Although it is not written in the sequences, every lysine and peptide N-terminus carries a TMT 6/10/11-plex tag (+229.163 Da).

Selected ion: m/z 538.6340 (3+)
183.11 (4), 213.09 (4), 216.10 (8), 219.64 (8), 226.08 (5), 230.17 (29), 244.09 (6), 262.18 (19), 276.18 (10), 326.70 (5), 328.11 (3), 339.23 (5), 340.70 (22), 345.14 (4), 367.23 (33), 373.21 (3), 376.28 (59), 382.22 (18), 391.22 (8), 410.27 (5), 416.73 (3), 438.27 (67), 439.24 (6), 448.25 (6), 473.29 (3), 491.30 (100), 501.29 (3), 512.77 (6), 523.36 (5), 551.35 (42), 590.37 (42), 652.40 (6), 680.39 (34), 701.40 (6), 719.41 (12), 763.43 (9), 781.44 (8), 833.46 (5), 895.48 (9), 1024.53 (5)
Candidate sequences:
#1 HALETNEVDK | 99%
Precursor error: -1.5 ppm; Share of listed intensity explained: 93%; Backbone bonds with an ion: 9 of 9; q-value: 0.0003
Assignments:
183.11 4 unassigned
213.09 4 unassigned
216.10 8 internal-TN
219.64 8 b2++
226.08 5 internal-NE-H2O
230.17 29 whole tag
244.09 6 internal-NE
262.18 19 unassigned
276.18 10 b3++
326.70 5 unassigned
328.11 3 unassigned
339.23 5 a1
340.70 22 b4++
345.14 4 internal-ETN
367.23 33 b1
373.21 3 unassigned
376.28 59 y1
382.22 18 b5-H2O++
391.22 8 b5++
410.27 5 a2
416.73 3 unassigned
438.27 67 b2
439.24 6 b6-H2O++
448.25 6 b6++
473.29 3 y2-H2O
491.30 100 y2
501.29 3 unassigned
512.77 6 b7++
523.36 5 a3
551.35 42 b3
590.37 42 y3
652.40 6 a4
680.39 34 b4
701.40 6 y4-H2O
719.41 12 y4
763.43 9 b5-H2O
781.44 8 b5
833.46 5 y5
895.48 9 b6
1024.53 5 b7

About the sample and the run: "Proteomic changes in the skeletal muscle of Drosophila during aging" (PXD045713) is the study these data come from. Material from Drosophila melanogaster was analysed. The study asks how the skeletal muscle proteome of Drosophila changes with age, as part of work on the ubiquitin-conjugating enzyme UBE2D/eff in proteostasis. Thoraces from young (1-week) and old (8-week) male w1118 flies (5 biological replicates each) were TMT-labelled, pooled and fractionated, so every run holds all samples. Thoraces (50 per sample) homogenised in 8 M urea, LysC/trypsin digestion, TMT 10-plex labelling, pooled, basic pH reverse-phase fractionation, acidic pH C18 nanoLC-MS/MS on Orbitrap Fusion, data-dependent HCD. The proteins had been digested by trypsin. Fragmentation was carried out by HCD, with Orbitrap Fusion as the instrument.